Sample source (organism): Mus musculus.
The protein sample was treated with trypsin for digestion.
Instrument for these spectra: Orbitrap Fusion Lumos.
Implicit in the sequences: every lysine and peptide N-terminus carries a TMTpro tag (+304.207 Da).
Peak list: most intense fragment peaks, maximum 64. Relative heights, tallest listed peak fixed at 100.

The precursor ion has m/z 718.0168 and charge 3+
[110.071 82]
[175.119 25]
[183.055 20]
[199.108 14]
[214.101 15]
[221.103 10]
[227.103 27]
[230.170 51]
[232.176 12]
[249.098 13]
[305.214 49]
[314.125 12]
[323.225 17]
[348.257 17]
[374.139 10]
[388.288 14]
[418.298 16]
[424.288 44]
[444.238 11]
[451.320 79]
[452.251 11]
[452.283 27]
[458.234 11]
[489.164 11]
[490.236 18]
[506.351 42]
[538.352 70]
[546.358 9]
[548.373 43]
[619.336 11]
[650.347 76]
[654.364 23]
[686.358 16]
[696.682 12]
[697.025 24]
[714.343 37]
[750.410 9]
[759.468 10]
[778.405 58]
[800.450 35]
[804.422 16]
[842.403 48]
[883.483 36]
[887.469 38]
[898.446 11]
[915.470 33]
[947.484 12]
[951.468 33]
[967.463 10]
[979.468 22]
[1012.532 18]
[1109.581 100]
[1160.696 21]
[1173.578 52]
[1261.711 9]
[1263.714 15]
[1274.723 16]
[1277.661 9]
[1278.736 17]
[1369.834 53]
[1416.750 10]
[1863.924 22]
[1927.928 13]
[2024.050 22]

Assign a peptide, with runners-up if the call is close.
FM[Oxidation]DQHPEM[Oxidation]DFSK [0.99]

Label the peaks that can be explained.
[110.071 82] [immonium H]
[175.119 25] [?]
[183.055 20] [?]
[199.108 14] [?]
[214.101 15] [?]
[221.103 10] [?]
[227.103 27] [?]
[230.170 51] [?]
[232.176 12] [?]
[249.098 13] [?]
[305.214 49] [intact tag]
[314.125 12] [?]
[323.225 17] [?]
[348.257 17] [?]
[374.139 10] [internal PEM[Oxidation]]
[388.288 14] [?]
[418.298 16] [?]
[424.288 44] [a1]
[444.238 11] [?]
[451.320 79] [y1]
[452.251 11] [?]
[452.283 27] [b1]
[458.234 11] [?]
[489.164 11] [internal PEM[Oxidation]D]
[490.236 18] [b5++]
[506.351 42] [?]
[538.352 70] [y2]
[546.358 9] [?]
[548.373 43] [?]
[619.336 11] [?]
[650.347 76] [b3-CH4SO]
[654.364 23] [?]
[686.358 16] [?]
[696.682 12] [p-CH4SO+++]
[697.025 24] [?]
[714.343 37] [b3]
[750.410 9] [?]
[759.468 10] [?]
[778.405 58] [b4-CH4SO]
[800.450 35] [y4]
[804.422 16] [?]
[842.403 48] [b4]
[883.483 36] [y5-CH4SO]
[887.469 38] [?]
[898.446 11] [?]
[915.470 33] [b5-CH4SO]
[947.484 12] [y5]
[951.468 33] [a5]
[967.463 10] [?]
[979.468 22] [b5]
[1012.532 18] [y6-CH4SO]
[1109.581 100] [y7-CH4SO]
[1160.696 21] [?]
[1173.578 52] [y7]
[1261.711 9] [?]
[1263.714 15] [?]
[1274.723 16] [?]
[1277.661 9] [?]
[1278.736 17] [?]
[1369.834 53] [?]
[1416.750 10] [?]
[1863.924 22] [?]
[1927.928 13] [?]
[2024.050 22] [?]

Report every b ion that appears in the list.
b1, b3, b4 and b5.

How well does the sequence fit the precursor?
m/z (calc) = 718.0160; error = +1.1 ppm.